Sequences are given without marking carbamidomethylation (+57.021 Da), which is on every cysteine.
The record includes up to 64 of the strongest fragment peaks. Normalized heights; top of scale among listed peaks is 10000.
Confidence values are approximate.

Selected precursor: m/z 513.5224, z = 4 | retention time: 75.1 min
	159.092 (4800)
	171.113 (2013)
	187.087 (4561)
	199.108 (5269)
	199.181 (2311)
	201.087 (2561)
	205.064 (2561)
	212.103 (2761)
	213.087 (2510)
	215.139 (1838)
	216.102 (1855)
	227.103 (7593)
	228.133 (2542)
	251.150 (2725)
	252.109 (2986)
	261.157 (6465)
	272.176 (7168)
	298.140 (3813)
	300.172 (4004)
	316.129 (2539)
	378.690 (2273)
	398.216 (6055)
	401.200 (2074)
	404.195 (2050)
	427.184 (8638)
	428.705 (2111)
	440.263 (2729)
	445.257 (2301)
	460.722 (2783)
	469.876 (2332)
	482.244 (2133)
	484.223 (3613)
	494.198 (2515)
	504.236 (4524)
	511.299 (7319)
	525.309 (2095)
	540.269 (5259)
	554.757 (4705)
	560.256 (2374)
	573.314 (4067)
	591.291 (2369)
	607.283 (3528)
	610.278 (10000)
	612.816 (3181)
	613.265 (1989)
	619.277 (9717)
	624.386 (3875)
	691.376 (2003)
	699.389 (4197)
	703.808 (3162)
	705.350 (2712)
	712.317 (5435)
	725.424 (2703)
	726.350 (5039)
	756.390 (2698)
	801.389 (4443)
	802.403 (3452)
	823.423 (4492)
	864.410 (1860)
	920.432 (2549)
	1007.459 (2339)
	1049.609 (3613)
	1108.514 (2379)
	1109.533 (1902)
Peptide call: PEAEINPNHPNLTILHNK, high, 99%
Modifications: none
Theoretical neutral mass: 2050.0596 Da
Precursor mass error: +0.4 ppm
Protein match: 2-oxoglutarate:ferredoxin oxidoreductase (aq_1166, O67228)
Residues: 113-130
Species: Aquifex aeolicus
Measured neutral mass: 2050.060 Da
Order not fixed by the main ion series: P1-E2, P7-H9, P10-N11, N17-K18
Ions assigned:
199.108  a2+
227.103  b2+
261.157  y2+
298.140  b3+
398.216  y3+
427.184  b4+
511.299  y4+
525.309  y9++
540.269  b5+
560.256  PNHPN internal
607.283  b11++
624.386  y5+
699.389  y12++
705.350  b13-H2O++
725.424  y6+
1049.609  y9+

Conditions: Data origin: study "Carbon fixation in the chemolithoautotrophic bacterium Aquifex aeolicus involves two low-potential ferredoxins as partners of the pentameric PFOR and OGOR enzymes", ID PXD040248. Sample species: Aquifex aeolicus. Sample conditions: strain: VF5; material: cells; medium: SME mineral medium with H2/CO2 and thiosulfate; time: late exponential phase; extract: soluble fraction. Digestion protease: trypsin. Fragmentation was carried out by HCD, with Q Exactive as the instrument.